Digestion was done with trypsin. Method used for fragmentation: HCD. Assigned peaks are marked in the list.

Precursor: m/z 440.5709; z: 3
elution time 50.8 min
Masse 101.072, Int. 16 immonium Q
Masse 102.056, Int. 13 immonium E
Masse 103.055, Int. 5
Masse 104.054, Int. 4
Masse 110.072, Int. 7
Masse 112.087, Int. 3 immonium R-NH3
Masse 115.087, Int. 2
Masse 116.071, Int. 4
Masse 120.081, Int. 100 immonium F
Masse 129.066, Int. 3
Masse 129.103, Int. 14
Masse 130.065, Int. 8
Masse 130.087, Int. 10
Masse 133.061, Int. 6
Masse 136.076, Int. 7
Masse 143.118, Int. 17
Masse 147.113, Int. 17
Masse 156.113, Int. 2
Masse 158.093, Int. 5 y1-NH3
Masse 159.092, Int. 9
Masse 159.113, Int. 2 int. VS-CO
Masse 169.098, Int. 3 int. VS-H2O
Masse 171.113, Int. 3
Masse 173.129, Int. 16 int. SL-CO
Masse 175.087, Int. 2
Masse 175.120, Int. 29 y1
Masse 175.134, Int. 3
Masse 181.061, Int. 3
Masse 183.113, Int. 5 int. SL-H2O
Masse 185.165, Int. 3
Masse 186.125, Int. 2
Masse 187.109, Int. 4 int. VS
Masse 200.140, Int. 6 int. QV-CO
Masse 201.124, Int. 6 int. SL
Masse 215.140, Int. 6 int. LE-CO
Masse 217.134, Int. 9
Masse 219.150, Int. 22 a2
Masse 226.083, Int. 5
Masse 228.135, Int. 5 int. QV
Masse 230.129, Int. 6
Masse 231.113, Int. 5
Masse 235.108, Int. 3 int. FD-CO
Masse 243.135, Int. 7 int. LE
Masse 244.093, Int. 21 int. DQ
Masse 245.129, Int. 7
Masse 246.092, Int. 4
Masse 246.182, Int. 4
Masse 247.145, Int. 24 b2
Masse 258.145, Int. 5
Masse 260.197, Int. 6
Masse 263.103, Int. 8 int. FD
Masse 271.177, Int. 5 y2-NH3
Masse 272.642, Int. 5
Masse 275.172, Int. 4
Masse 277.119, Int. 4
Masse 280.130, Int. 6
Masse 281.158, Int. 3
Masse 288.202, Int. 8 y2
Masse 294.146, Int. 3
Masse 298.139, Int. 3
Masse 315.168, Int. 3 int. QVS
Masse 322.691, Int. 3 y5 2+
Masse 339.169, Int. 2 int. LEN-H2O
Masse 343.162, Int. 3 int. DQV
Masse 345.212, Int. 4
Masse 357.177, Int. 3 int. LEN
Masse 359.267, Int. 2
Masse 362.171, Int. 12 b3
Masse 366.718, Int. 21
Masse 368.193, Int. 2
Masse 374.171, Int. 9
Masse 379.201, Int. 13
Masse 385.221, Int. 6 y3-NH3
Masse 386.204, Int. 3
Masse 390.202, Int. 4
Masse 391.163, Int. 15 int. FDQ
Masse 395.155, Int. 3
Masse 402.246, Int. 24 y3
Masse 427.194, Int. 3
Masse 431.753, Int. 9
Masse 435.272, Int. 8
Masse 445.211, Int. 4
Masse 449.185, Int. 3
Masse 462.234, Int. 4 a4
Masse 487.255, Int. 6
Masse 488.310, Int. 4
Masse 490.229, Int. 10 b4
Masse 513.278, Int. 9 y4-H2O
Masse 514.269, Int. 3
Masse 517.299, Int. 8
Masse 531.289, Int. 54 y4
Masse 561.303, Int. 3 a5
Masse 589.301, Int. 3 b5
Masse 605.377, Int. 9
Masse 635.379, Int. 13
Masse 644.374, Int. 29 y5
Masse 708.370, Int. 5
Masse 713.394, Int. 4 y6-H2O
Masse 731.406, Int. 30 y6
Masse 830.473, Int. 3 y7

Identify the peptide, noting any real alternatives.
VFDQVSLENLR
Confidence: 99%
Competing matches: none in contention